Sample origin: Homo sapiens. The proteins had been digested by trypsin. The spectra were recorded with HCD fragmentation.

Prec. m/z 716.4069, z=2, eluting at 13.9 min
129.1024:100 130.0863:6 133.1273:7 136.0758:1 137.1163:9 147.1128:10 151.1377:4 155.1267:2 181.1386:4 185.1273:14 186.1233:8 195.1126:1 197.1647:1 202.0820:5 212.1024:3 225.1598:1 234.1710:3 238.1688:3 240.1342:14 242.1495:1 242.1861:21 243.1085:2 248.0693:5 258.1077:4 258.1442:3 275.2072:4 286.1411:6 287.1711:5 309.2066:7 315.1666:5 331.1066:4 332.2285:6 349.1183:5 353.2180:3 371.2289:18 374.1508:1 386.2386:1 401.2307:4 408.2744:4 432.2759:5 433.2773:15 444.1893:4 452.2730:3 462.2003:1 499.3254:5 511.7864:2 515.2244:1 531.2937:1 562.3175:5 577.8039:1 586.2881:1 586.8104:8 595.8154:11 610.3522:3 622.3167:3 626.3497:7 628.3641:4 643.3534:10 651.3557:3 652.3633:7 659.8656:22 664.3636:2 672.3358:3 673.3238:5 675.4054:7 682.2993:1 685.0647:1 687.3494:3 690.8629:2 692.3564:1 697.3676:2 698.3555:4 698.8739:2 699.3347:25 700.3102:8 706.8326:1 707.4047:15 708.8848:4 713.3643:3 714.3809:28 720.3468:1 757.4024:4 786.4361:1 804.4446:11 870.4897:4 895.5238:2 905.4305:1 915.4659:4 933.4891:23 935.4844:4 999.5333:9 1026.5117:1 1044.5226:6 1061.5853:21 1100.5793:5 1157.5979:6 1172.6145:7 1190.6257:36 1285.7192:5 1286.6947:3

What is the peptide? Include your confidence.
1. LKEKEELETGKK, probability 99%

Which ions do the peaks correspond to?
y1-H2O = 129.10; y1-NH3 = 130.09; y1 = 147.11; int(GK) = 186.12; b2-NH3 = 225.16; int(KE-H2O) = 240.13; b2 = 242.19; int(KE) = 258.14; y2 = 275.21; int(TGK) = 287.17; y3 = 332.23; b3-H2O = 353.22; b3 = 371.23; int(KEK) = 386.24; y4 = 433.28; b4 = 499.33; y9++ = 531.29; y5 = 562.32; y10-H2O++ = 586.81; y10++ = 595.82; b5-H2O = 610.35; b5 = 628.36; b11++ = 643.35; y11-NH3++ = 651.36; y11++ = 659.87; y6 = 675.41; prec-H2O++ = 707.40; b6 = 757.40; y7-H2O = 786.44; y7 = 804.44; b7 = 870.49; y8-H2O = 915.47; y8 = 933.49; b8 = 999.53; y9 = 1061.59; b9 = 1100.58; b10 = 1157.60; y10-H2O = 1172.61; y10 = 1190.63

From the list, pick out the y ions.
y1, y2, y3, y4, y5, y6, y7, y8, y9, y10 and y11.

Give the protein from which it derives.
Eukaryotic translation initiation factor 5B (EIF5B, O60841), residues 253 to 264.